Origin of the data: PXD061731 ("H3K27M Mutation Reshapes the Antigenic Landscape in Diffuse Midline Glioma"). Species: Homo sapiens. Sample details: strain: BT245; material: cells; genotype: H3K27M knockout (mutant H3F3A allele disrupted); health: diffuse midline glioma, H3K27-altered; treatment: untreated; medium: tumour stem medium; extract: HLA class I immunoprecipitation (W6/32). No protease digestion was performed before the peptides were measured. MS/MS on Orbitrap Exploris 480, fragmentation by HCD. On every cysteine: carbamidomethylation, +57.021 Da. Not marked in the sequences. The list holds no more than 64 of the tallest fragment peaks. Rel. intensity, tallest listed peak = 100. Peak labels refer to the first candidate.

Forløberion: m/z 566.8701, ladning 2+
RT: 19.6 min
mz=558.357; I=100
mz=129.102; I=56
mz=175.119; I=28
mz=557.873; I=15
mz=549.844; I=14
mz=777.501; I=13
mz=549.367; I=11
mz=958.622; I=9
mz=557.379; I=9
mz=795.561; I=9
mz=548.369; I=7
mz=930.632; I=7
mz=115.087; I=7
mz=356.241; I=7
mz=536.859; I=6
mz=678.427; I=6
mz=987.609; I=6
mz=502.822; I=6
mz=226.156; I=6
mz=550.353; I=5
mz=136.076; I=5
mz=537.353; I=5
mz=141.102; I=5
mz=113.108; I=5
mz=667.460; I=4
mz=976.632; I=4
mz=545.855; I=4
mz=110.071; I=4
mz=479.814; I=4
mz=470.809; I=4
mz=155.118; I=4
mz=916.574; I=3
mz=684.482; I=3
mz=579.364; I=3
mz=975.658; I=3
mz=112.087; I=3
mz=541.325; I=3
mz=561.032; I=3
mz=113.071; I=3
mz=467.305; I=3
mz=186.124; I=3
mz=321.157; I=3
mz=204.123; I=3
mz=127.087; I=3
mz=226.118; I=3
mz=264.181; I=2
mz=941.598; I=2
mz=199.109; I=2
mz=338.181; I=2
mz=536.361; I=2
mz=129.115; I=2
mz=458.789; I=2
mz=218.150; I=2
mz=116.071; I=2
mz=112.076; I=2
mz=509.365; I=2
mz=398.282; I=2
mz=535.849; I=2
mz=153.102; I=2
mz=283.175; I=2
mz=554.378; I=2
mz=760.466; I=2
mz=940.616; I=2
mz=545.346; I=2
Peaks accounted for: 175.119 [y1 +R] | 338.181 [y2 +Y] | 579.364 [y4 +LK] | 678.427 [y5 +V] | 777.501 [y6 +V] | 467.305 [y7 2+ +R] | 502.822 [y8 2+ +A] | 356.241 [b3 +KAR] | 554.378 [b5 +VV] | 667.460 [b6 +L] | 795.561 [b7 +K] | 398.282 [b7 2+] | 958.622 [b8 +Y] | 479.814 [b8 2+] | 321.157 [y2-NH3] | 760.466 [y6-NH3] | 916.574 [y7-NH3] | 458.789 [y7-NH3 2+] | 987.609 [y8-NH3] | 536.361 [b5-H2O] | 537.353 [b5-NH3] | 940.616 [b8-H2O] | 941.598 [b8-NH3] | 470.809 [b8-H2O 2+] | 930.632 [a8] | 558.357 [precursor-NH3 2+] | 112.087 [imm. R-NH3] | 129.115 [imm. R] | 136.076 [imm. Y]
First choice: KARVVLKYR
Probability: 0.99
Close rivals: nothing close
Mods: none
Molecular formula: C52H93N17O11
Bonds covered: 8 of 8
Source protein: Signal recognition particle 9 kDa protein (SRP9, P49458)
Species: Homo sapiens
Measured neutral mass: 1131.726 Da
Residues whose order the peaks leave open: none